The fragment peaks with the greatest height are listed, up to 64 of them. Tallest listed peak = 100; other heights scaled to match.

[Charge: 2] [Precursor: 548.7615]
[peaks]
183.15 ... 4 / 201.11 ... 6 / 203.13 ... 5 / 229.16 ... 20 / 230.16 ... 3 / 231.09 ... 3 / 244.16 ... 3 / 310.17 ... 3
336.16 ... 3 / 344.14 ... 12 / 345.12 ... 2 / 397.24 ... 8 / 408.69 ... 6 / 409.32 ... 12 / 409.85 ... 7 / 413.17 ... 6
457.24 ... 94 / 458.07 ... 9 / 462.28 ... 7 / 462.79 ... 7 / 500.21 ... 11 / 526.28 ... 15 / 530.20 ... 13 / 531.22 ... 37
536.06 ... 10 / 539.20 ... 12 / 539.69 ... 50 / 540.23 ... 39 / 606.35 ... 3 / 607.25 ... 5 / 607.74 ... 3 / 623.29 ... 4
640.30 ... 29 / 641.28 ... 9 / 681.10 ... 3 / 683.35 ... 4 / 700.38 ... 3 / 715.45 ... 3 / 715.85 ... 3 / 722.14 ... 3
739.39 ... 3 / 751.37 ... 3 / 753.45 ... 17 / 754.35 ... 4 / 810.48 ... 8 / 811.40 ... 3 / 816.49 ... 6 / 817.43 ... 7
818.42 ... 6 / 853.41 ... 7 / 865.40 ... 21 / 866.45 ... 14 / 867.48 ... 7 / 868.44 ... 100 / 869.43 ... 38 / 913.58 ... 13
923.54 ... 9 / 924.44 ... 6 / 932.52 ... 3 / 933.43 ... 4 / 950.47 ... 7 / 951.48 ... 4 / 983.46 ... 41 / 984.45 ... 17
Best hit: IDDLNESYK
Match probability: 99%
PTMs: none
Elemental formula: C47H73N11O19
Error: +0.0 ppm
Backbone bonds with an ion: 8 of 8
Source protein: General transcription and DNA repair factor IIH subunit TFB1 (TFB1, P32776)
Precursor neutral mass: 1095.508 Da
Order not fixed by the main ion series: none
Fragment assignments: 868.44 [y7], 457.24 [b4], 539.69 [precursor-H2O²⁺], 983.46 [y8], 869.43 [y7 13C], 640.30 [y5], 229.16 [b2], 984.45 [y8 13C], 753.45 [y6], 526.28 [y4], 344.14 [b3], 458.07 [b4 13C], 641.28 [y5 13C], 397.24 [y3], 950.47 [b8], 201.11 [a2], 951.48 [b8 13C], 623.29 [y5-NH3], 754.35 [y6 13C], 933.43 [b8-NH3], 683.35 [b6-NH3], 310.17 [y2], 932.52 [b8-H2O], 700.38 [b6]

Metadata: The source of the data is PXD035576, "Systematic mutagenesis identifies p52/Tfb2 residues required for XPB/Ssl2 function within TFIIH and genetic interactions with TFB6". The sample was taken from Saccharomyces cerevisiae. The sample: material: Rad3-protein A immunoprecipitate (TFIIH) from whole-cell extract; medium: CSM minus leucine; extract: IgG pull-down, TEV elution, trypsin digest. Enzymatic digestion was performed using trypsin. The spectra were recorded on Orbitrap Eclipse. Expect fragment mass errors of up to 0.5 m/z.